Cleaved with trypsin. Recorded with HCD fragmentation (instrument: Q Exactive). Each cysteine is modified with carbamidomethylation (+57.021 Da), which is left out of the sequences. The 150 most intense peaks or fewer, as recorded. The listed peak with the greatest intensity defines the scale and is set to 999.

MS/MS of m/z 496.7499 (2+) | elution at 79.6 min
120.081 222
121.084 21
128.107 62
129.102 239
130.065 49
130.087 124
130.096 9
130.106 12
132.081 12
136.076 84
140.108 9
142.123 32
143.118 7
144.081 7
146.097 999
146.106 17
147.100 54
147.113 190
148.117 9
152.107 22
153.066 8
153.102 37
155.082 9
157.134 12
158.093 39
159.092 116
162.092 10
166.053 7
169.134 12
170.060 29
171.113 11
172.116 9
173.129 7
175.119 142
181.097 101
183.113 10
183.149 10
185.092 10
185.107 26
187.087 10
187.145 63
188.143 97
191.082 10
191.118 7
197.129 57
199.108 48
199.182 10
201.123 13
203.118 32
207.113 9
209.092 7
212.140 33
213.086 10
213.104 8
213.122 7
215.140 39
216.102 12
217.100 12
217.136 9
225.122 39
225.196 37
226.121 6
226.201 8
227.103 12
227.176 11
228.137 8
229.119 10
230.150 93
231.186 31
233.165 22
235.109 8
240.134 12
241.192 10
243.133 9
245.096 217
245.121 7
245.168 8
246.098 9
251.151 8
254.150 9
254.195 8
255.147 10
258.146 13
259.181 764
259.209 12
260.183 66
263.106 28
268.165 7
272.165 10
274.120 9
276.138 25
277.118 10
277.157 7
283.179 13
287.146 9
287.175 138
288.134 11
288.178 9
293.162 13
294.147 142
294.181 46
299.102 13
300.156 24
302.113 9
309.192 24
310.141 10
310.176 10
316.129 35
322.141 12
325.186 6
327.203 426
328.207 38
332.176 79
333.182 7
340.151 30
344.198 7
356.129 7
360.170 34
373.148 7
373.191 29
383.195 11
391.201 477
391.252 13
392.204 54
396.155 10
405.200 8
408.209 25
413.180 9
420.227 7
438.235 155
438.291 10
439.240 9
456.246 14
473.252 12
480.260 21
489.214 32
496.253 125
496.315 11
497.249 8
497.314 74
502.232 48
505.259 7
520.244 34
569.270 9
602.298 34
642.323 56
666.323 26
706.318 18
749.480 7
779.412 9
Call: (+26.02)-LFWEPM(+15.99)K
P(correct): 0.90
Mods: an acetaldehyde adduct on the N-terminus and oxidation on M6
Monoisotopic mass: 991.4837 Da
Mass error: +1.5 ppm
Share of listed intensity explained: 47%
Bonds covered: 6 of 6
Order taken from the database: none
Ions assigned: 120.081 F immonium, 121.084 F immonium+i, 129.102 y1-H2O, 130.087 y1-NH3, 140.108 b1, 147.113 y1, 148.117 y1+i, 159.092 W immonium, 230.150 y2-CH4SO, 259.181 a2, 260.183 a2+i, 276.138 y2-H2O, 277.118 y2-NH3, 287.175 b2, 288.178 b2+i, 294.147 y2, 327.203 y3-CH4SO, 328.207 y3-CH4SO+i, 373.191 y3-H2O, 391.201 y3, 392.204 y3+i, 413.180 internal-WEP, 456.246 y4-CH4SO, 473.252 b3, 502.232 y4-H2O, 520.244 y4, 602.298 b4, 642.323 y5-CH4SO, 706.318 y5